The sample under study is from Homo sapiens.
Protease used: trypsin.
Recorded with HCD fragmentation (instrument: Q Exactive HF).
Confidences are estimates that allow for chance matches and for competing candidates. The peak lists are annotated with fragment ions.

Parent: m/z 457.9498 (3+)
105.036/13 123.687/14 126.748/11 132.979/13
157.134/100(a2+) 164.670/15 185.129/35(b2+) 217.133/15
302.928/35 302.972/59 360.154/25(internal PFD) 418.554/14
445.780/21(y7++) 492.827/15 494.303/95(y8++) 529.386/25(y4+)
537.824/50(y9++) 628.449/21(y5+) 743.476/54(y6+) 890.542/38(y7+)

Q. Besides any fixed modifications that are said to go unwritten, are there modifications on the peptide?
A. The answer is no.

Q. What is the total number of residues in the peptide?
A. 12 amino acid residues.

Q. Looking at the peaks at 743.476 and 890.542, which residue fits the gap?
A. The separation is 147.066, consistent with phenylalanine (F) at residue mass 147.068.

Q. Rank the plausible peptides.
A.
  ALISPFDVIKIR (secure, 99%)

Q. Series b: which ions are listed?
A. b2.